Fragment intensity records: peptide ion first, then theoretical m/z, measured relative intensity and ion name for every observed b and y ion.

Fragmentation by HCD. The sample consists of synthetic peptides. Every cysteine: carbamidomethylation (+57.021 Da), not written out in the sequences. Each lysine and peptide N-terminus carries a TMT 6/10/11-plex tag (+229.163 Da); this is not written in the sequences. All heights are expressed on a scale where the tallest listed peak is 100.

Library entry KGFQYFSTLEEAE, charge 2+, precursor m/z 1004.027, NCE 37
m/z 148.060 (I=24) y1
m/z 219.098 (I=18) y2
m/z 348.140 (I=1) y3
m/z 587.428 (I=25) b1
m/z 615.358 (I=93) b6^2
m/z 644.450 (I=7) b2
m/z 658.874 (I=100) b7^2
m/z 709.398 (I=78) b8^2
m/z 765.940 (I=27) b9^2
m/z 791.518 (I=16) b3
m/z 830.461 (I=33) b10^2
m/z 894.982 (I=10) b11^2
m/z 919.577 (I=25) b4
m/z 1082.640 (I=18) b5
m/z 1229.708 (I=10) b6
m/z 1316.740 (I=7) b7
m/z 1417.788 (I=5) b8
m/z 1530.872 (I=1) b9
m/z 1659.915 (I=1) b10

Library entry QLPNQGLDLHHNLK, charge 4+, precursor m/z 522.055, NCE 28
m/z 358.229 (I=26) b1
m/z 369.215 (I=2) y7^3
m/z 370.734 (I=9) y4^2
m/z 376.276 (I=9) y1
m/z 406.910 (I=3) y8^3
m/z 425.917 (I=3) y9^3
m/z 439.264 (I=12) y5^2
m/z 468.603 (I=2) y10^3
m/z 471.313 (I=100) b2
m/z 489.360 (I=5) y2
m/z 495.806 (I=15) y6^2
m/z 532.953 (I=1) b12^3
m/z 538.969 (I=11) y12^3
m/z 553.319 (I=41) y7^2
m/z 603.403 (I=8) y3
m/z 609.861 (I=18) y8^2
m/z 638.372 (I=68) y9^2
m/z 682.409 (I=14) b4
m/z 702.401 (I=7) y10^2
m/z 740.462 (I=8) y4
m/z 741.904 (I=4) b11^2
m/z 759.423 (I=7) y11^2
m/z 807.949 (I=1) y12^2
m/z 867.489 (I=2) b6
m/z 877.521 (I=1) y5

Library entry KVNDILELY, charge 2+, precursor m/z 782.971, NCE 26
m/z 182.081 (I=2) y1
m/z 295.165 (I=3) y2
m/z 458.287 (I=16) b4^2
m/z 514.829 (I=11) b5^2
m/z 571.371 (I=22) b6^2
m/z 587.428 (I=1) b1
m/z 635.892 (I=100) b7^2
m/z 692.434 (I=71) b8^2
m/z 915.566 (I=3) b4
m/z 1028.651 (I=3) b5
m/z 1141.734 (I=5) b6
m/z 1270.777 (I=6) b7

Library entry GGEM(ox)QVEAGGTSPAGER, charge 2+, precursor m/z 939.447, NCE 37
m/z 175.119 (I=83) y1
m/z 287.192 (I=25) b1
m/z 304.162 (I=6) y2
m/z 344.213 (I=21) b2
m/z 361.183 (I=13) y3
m/z 416.201 (I=5) y9^2
m/z 432.220 (I=6) y4
m/z 473.256 (I=93) b3
m/z 529.273 (I=67) y5
m/z 616.305 (I=36) y6
m/z 620.291 (I=11) b4
m/z 717.353 (I=11) y7
m/z 748.350 (I=22) b5
m/z 774.374 (I=18) y8
m/z 831.396 (I=48) y9
m/z 847.418 (I=18) b6
m/z 902.433 (I=100) y10
m/z 976.461 (I=17) b7
m/z 1031.475 (I=69) y11
m/z 1047.498 (I=9) b8
m/z 1104.519 (I=6) b9
m/z 1130.544 (I=40) y12
m/z 1161.541 (I=5) b10
m/z 1258.602 (I=32) y13
m/z 1262.588 (I=6) b11
m/z 1349.620 (I=7) b12
m/z 1405.638 (I=3) y14
m/z 1517.710 (I=3) b14